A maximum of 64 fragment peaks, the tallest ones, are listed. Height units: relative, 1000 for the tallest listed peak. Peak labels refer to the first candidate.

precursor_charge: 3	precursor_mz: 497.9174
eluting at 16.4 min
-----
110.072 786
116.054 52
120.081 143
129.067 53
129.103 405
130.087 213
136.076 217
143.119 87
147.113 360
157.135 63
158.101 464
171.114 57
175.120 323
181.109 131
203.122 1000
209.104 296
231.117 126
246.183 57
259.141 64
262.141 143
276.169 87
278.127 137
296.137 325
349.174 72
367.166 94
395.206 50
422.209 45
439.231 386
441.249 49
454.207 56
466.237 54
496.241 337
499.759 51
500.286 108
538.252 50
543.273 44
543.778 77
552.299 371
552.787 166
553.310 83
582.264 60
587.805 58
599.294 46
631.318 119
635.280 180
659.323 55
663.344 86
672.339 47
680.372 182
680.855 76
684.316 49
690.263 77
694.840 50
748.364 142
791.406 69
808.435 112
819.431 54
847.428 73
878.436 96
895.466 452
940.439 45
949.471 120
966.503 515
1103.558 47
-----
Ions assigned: 175.120 -> y1, 276.169 -> y2, 439.231 -> y3, 680.372 -> y5, 808.435 -> y6, 895.466 -> y7, 966.503 -> y8, 1103.558 -> y9, 587.805 -> y10²⁺, 631.318 -> y11²⁺, 680.855 -> y12²⁺, 231.117 -> b2, 684.316 -> b7, 940.439 -> b9, 659.323 -> b12²⁺, 259.141 -> y2-NH3, 422.209 -> y3-NH3, 663.344 -> y5-NH3, 791.406 -> y6-NH3, 878.436 -> y7-NH3, 949.471 -> y8-NH3, 672.339 -> y12-NH3²⁺, 203.122 -> a2, 181.109 -> internal-AH-CO, 209.104 -> internal-AH, 278.127 -> internal-SAH-H2O, 296.137 -> internal-SAH, 395.206 -> internal-VSAH, 110.072 -> immonium H, 136.076 -> immonium Y
Assignment: MVSAHASQQIYTR
How sure: 0.99
Chemical formula: C63H102N20O20S; Mass error: +0.3 ppm; Bond coverage: 12 of 12; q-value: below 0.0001; Measured neutral mass: 1490.730 Da; Residues whose order the peaks leave open: none

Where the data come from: Peptides were produced with trypsin as the protease. Method used for fragmentation: HCD.